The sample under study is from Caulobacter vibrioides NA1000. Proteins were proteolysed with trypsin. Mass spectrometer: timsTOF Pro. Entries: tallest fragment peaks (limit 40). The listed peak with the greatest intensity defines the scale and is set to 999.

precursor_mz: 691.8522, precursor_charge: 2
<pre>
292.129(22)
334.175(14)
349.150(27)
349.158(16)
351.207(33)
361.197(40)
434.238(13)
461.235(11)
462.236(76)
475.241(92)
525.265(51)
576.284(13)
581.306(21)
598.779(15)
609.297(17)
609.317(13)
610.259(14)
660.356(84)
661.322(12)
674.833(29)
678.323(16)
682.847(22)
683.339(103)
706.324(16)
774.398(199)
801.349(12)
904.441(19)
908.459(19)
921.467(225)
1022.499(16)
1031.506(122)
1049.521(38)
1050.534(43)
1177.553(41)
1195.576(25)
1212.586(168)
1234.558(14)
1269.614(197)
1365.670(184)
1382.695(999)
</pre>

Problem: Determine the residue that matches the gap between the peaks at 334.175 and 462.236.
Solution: Gap 128.061: glutamine (Q), residue mass 128.059.

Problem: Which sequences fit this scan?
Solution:
#1 LGYQFNK(cam)NWR - 90%

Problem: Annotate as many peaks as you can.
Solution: int. YQ (292.129); b3+ (334.175); int. GYQ (349.150); y2+ (361.197); a4+ (434.238); y6++ (461.235); b4+ (462.236); y3+ (475.241); y7++ (525.265); a5+ (581.306); b5+ (609.297); y4+ (660.356); prec-H2O++ (682.847); prec-NH3++ (683.339); b6-NH3+ (706.324); y5+ (774.398); y6-NH3+ (904.441); b7+ (908.459); y6+ (921.467); b8+ (1022.499); y7+ (1049.521); y8+ (1212.586); y9+ (1269.614); prec+ (1382.695)

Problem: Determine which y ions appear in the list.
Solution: y2, y3, y4, y5, y6, y7, y8 and y9.

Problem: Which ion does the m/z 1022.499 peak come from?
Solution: m/z 1022.499 is b8+: the first 8 residues (LGYQFNKN), charge 1+.